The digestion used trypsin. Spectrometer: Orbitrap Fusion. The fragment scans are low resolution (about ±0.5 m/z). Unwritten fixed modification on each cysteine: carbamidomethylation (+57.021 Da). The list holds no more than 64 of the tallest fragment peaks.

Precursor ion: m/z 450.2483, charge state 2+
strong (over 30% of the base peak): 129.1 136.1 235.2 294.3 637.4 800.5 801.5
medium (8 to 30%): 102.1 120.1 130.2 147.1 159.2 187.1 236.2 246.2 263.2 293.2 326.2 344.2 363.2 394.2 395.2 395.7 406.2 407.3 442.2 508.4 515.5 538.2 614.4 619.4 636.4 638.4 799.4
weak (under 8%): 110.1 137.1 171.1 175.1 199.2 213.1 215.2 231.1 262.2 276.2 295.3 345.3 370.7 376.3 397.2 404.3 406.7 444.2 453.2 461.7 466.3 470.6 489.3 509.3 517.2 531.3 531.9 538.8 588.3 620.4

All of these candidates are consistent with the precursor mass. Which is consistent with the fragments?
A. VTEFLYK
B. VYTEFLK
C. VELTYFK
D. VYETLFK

D, i.e. VYETLFK. Match counts for b and y ions: 2 for A, 5 for B, 3 for C and 7 for D.

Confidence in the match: 99%
Assignments: 120.1 imm(F) | 129.1 y1-18 | 136.1 imm(Y) | 147.1 y1 | 235.2 a2 | 263.2 b2 | 276.2 y2-18 | 294.3 y2 | 407.3 y3 | 508.4 y4 | 509.3 y4 iso1 | 588.3 b5-18 | 619.4 y5-18 | 637.4 y5 | 638.4 y5 iso1 | 800.5 y6